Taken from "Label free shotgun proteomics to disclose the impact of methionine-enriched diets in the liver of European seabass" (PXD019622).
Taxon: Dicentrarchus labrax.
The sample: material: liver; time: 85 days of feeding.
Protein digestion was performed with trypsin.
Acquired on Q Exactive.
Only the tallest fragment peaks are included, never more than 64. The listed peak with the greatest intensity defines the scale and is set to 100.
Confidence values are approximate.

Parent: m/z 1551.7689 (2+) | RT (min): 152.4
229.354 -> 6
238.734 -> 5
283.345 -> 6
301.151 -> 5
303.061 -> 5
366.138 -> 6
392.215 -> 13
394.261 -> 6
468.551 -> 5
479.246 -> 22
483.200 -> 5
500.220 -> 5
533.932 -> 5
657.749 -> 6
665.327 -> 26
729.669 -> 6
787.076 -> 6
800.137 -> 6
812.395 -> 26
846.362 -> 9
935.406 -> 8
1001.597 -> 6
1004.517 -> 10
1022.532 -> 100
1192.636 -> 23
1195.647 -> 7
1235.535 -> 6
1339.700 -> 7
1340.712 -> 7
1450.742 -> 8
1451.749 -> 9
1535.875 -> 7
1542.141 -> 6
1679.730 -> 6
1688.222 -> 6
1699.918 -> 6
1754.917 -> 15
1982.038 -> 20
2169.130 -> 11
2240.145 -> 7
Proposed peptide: LDSGDFTQAWGGISSLQFGLPLFWSSASK - high
Modifications: none
Chemical formula: C144H208N34O43
Precursor error: +3.2 ppm
Intensity explained: 69%
Backbone bonds with an ion: 11 of 28
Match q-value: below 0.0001
Protein: allantoinase (zgc:103559, A0A8P4GI96)
Taxon: Dicentrarchus labrax
Order taken from the database: L1-A9, S14-Q17, G19-L20, P21-L22, S26-K29
Explained peaks:
229.354 -> 6 unassigned
238.734 -> 5 unassigned
283.345 -> 6 unassigned
301.151 -> 5 int. TQA
303.061 -> 5 unassigned
366.138 -> 6 unassigned
392.215 -> 13 y4
394.261 -> 6 unassigned
468.551 -> 5 unassigned
479.246 -> 22 y5
483.200 -> 5 unassigned
500.220 -> 5 unassigned
533.932 -> 5 unassigned
657.749 -> 6 unassigned
665.327 -> 26 y6
729.669 -> 6 unassigned
787.076 -> 6 unassigned
800.137 -> 6 unassigned
812.395 -> 26 y7
846.362 -> 9 b8-H2O
935.406 -> 8 b9
1001.597 -> 6 unassigned
1004.517 -> 10 y9-H2O
1022.532 -> 100 y9
1192.636 -> 23 y11
1195.647 -> 7 unassigned
1235.535 -> 6 b12
1339.700 -> 7 y12
1340.712 -> 7 y12 13C
1450.742 -> 8 y13-NH3
1451.749 -> 9 y13-NH3 13C
1535.875 -> 7 unassigned
1542.141 -> 6 unassigned
1679.730 -> 6 unassigned
1688.222 -> 6 unassigned
1699.918 -> 6 unassigned
1754.917 -> 15 y16
1982.038 -> 20 y19
2169.130 -> 11 unassigned
2240.145 -> 7 unassigned